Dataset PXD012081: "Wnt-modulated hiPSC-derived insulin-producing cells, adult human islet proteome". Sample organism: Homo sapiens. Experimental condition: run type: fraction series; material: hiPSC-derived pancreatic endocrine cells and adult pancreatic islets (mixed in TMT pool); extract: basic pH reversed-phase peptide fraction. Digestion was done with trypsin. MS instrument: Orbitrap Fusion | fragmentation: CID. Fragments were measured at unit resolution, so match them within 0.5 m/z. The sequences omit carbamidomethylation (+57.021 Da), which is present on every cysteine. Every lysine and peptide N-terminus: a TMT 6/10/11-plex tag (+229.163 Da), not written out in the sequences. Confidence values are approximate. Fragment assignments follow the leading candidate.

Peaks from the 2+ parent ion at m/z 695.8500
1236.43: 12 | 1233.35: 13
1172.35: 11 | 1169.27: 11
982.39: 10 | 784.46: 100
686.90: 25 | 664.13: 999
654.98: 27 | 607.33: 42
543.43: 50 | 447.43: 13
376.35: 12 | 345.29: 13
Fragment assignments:
376.35: y1 +K
447.43: y2 +A
784.46: y5 +SSY
345.29: b1 +D
607.33: b3 +M(+15.99)D
686.90: precursor-H2O++
Peptide call: DM(+15.99)DSSYAK
Confidence: strong
Chemical formula: C53[13C]8H97N11[15N]2O21S
Mass error: +0.2 ppm
Explained intensity: 15%
Bonds covered: 4 of 7
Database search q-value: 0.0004
Organism: Homo sapiens